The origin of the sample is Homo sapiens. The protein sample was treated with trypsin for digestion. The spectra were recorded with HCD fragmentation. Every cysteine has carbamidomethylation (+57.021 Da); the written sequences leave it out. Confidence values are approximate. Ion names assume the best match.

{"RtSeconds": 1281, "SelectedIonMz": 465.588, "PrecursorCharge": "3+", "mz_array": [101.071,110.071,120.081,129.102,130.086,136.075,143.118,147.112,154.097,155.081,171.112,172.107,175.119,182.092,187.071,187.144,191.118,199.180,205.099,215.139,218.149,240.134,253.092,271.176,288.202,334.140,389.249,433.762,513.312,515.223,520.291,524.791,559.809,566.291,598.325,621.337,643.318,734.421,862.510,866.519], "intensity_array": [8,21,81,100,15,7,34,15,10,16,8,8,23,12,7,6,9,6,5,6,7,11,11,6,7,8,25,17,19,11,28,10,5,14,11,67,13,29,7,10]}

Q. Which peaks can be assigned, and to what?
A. y1 175.12 | y2 288.20 | y3 389.25 | y4 520.29 | y5 621.34 | y6 734.42 | y7 862.51 | y9 2+ 524.79 | y10 2+ 598.33 | y2-NH3 271.18 | b2-H2O 182.09 | b5-H2O 515.22 | b6-H2O 643.32 | a1 101.07 | a2 172.11 | int GE 187.07 | int IT-CO 187.14 | int IT 215.14 | int FGE 334.14 | immonium F 120.08

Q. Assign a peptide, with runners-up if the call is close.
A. {"QAFGEKITMTIR": "firm"}

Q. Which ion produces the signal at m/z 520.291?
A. Ion y4 is the peak at m/z 520.291: the last 4 residues (MTIR), charge 1+.